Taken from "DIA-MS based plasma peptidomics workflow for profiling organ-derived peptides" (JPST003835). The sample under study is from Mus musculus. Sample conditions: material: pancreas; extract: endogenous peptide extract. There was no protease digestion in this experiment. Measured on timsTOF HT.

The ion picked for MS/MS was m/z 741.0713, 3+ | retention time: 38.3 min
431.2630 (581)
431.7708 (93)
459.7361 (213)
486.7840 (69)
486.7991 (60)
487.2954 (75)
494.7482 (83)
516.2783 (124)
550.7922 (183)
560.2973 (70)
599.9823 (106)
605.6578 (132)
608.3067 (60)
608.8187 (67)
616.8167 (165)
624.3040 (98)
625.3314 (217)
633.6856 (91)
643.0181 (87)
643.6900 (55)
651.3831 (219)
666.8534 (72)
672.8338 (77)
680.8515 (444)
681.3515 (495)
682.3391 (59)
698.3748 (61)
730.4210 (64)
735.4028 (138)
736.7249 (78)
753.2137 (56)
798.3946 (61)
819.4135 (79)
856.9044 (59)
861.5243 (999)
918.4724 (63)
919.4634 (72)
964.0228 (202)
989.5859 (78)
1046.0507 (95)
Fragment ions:
- 651.38: y5
- 861.52: y7 +PL
- 431.26: y7^2+
- 989.59: y8 +Q
- 918.47: b8
- 459.74: b8^2+
- 516.28: b9^2+ +I
- 616.82: b11^2+ +SN
- 680.85: b12^2+ +Q
- 964.02: b17^2+
- 486.78: y8-NH3^2+
- 1046.05: y18-NH3^2+
- 550.79: b10-H2O^2+
- 608.31: b11-NH3^2+
- 735.40: precursor-NH3^3+
- 730.42: PLSRLY internal
- 681.35: b12^2+ M+1
First choice: LPQIHEAEISNQPLSRLYL (probable)
Molecular formula: C100H161N27O30
Monoisotopic mass: 2220.1903 Da
Precursor error: +0.8 ppm
Share of listed intensity explained: 69%
Bond coverage: 6 of 18
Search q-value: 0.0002
Source protein: CUB and zona pellucida-like domain-containing protein 1 (Cuzd1, P70412)
Species: Mus musculus